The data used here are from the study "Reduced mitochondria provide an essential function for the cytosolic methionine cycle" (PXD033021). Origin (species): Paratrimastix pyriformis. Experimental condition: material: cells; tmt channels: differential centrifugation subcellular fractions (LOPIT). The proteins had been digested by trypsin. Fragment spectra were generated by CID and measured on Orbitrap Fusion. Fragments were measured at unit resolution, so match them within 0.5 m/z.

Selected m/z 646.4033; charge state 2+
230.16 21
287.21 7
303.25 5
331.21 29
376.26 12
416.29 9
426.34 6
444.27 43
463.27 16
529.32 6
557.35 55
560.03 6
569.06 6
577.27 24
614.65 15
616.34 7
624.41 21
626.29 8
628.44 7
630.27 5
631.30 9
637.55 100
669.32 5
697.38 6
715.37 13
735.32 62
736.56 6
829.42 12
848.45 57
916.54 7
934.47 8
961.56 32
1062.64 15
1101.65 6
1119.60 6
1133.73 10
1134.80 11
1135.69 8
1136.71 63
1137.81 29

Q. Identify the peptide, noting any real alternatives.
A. [+229.1629]-TILSANSK[+229.1629] [confident]

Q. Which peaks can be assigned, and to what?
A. [(303.25, "a(1)"), (331.21, "b(1)"), (376.26, "y(1)"), (416.29, "a(2)"), (426.34, "b(2)-H2O"), (444.27, "b(2)"), (463.27, "y(2)"), (529.32, "a(3)"), (557.35, "b(3)"), (577.27, "y(3)"), (616.34, "a(4)"), (626.29, "b(4)-H2O"), (630.27, "y(4)-H2O"), (631.30, "y(4)-NH3"), (637.55, "parent-H2O++"), (697.38, "b(5)-H2O"), (715.37, "b(5)"), (735.32, "y(5)"), (829.42, "b(6)"), (848.45, "y(6)"), (916.54, "b(7)"), (961.56, "y(7)")]

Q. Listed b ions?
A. b1, b2, b3, b5, b6 and b7.